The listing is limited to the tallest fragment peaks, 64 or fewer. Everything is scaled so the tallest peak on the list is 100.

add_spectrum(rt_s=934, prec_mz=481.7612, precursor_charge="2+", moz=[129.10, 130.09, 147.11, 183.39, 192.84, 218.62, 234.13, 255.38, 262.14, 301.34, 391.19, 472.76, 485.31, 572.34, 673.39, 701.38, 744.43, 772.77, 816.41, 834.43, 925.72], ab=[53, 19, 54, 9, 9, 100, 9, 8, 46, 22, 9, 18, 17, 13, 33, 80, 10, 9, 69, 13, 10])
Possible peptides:
- KEKVSEDK | firm
Modifications: none; Precursor error: -0.2 ppm; Share of listed intensity explained: 68%; Bonds covered: 5 of 7; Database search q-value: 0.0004; Source protein: Arf-GAP with Rho-GAP domain, ANK repeat and PH domain-containing protein 2 (Arap2, Q8BZ05); Protein positions: 382-389; Observed mass: 961.508 Da; Residues whose order the peaks leave open: E2-V4
Ion assignments: 129.10 = y1-H2O+ | 130.09 = y1-NH3+ | 147.11 = y1+ | 262.14 = y2+ | 472.76 = precursor-H2O++ | 485.31 = b4+ | 572.34 = b5+ | 673.39 = a6+ | 701.38 = b6+ | 816.41 = b7+ | 834.43 = y7+

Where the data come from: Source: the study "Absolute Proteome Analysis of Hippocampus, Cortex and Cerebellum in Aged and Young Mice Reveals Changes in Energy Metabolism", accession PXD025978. The sample is from Mus musculus. Proteins were subjected to digestion with trypsin. Fragmentation by HCD; spectra measured on Q Exactive HF.